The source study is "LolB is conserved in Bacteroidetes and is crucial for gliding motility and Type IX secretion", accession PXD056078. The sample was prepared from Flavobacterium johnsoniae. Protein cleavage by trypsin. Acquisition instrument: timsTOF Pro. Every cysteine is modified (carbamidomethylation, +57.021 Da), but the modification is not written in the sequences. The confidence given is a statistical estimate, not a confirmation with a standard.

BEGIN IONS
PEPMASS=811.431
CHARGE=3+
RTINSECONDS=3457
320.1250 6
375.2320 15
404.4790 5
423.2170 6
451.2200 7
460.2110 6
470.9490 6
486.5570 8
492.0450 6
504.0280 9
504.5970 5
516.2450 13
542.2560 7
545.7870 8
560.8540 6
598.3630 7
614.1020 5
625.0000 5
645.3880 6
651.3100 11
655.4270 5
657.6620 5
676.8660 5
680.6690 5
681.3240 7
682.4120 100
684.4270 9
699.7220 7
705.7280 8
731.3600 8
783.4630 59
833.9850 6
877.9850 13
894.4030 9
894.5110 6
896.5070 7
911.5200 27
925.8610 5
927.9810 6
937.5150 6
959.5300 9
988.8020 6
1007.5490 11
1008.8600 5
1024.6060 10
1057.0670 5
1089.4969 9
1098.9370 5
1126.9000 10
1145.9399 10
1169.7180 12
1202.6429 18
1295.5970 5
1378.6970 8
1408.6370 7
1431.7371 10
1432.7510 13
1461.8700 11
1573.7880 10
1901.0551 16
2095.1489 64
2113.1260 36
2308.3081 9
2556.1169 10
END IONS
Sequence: DGFPVYSGASSGLGLLQTPPLDLK
P(correct): 90%
Next best: nothing close
Mods: none | Molecular formula: C111H174N26O35 | Share of listed intensity explained: 46% | Backbone bonds with an ion: 9 of 23 | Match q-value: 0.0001 | Protein match: TonB-dependent receptor, plug (Fjoh_3092, A5FFB9) | Location: 187-210 | Taxon: Flavobacterium johnsoniae | Measured neutral mass: 2431.271 Da | Residues whose order the peaks leave open: D1-F3, P4-V5, Y6-S7, G8-A9, S10-G14, P19-K24
Fragment matches:
* 682.4120 = y6+
* 2095.1489 = y21-H2O+
* 783.4630 = y7+
* 2113.1260 = y21+
* 911.5200 = y8+
* 516.2450 = b5+
* 1024.6060 = y9+
* 894.4030 = b9+
* 645.3880 = y12-H2O++
* 320.1250 = b3+
* 894.5110 = y8-NH3+
* 833.9850 = y17++
* 1057.0670 = y21++
* 1295.5970 = b14+